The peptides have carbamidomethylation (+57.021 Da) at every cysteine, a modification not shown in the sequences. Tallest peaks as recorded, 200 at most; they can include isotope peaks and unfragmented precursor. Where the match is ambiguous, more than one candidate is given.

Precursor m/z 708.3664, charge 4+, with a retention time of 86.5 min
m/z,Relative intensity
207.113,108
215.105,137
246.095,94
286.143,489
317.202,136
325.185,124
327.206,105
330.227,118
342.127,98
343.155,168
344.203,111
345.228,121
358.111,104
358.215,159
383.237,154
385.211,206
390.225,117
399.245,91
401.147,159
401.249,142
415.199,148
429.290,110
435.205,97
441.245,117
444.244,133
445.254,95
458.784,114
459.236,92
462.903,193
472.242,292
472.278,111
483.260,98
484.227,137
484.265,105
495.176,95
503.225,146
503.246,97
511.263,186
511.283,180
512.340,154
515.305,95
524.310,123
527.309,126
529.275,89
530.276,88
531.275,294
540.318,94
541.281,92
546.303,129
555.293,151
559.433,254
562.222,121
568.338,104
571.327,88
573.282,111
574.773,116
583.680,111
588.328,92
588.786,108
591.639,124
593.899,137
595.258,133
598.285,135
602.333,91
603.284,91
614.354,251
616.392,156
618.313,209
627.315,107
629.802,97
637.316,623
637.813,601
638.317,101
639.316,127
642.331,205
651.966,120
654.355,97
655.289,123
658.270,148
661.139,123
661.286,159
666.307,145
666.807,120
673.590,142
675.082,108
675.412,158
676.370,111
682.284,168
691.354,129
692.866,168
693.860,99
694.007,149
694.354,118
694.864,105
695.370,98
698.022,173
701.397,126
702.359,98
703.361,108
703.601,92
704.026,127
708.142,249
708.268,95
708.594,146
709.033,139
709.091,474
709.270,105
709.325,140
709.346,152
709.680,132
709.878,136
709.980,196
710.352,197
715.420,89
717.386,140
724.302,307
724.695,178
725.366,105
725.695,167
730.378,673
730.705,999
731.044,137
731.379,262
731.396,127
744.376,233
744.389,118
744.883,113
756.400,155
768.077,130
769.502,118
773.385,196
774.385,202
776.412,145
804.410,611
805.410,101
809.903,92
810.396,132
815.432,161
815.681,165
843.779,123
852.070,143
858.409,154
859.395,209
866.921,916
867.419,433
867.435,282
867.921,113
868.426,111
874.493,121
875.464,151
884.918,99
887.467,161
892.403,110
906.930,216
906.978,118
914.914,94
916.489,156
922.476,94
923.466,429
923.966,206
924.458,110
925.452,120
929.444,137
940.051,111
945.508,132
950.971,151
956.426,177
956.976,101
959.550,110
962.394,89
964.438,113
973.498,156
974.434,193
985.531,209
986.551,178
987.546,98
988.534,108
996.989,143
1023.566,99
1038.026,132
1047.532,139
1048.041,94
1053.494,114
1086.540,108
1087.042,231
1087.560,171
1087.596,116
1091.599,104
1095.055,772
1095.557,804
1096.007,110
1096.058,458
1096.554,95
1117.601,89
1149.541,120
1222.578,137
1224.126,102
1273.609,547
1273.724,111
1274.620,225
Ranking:
1. GIDVSGLPFVINMTLPDEKESYIHR: very high
Elemental formula: C127H200N32O39S | Monoisotopic mass: 2829.4371 Da | Mass error: -0.2 ppm | Share of listed intensity explained: 35% | Backbone bonds with an ion: 17 of 24 | Measured neutral mass: 2829.436 Da
Ion assignments:
286.143: b3
327.206: VIN internal
358.215: LPF internal
385.211: b4
444.244: a5
462.903: y11 3+
472.242: b5
511.263: b6-H2O
531.275: y8 2+
571.327: PFVIN internal
588.328: y4
588.786: y9 2+
637.316: y10 2+
637.813: y10 2+ M+1
638.317: y10 2+ M+2
693.860: y11 2+
698.022: y17 3+
730.378: y18 3+
744.376: y12 2+
744.883: y12 2+ M+1
768.077: y19 3+
804.410: y6
805.410: y6 M+1
809.903: y13 2+
858.409: y14-NH3 2+
866.921: y14 2+
867.419: y14 2+ M+1
867.921: y14 2+ M+2
868.426: y14 2+ M+3
887.467: y23 3+
923.466: y15 2+
923.966: y15 2+ M+1
985.531: b10
1038.026: y17-NH3 2+
1086.540: y18-NH3 2+
1087.042: y18-NH3 2+ M+1
1095.055: y18 2+
1095.557: y18 2+ M+1
1096.058: y18 2+ M+2
1096.554: y18 2+ M+3
1273.609: y10
1274.620: y10 M+1

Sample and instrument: Sample: Adineta vaga. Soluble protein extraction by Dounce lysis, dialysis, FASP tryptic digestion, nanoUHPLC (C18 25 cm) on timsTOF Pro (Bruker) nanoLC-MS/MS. Conditions of this sample: material: whole animal soluble protein extract. Enzyme: trypsin. What were the spectra measured on? timsTOF Pro.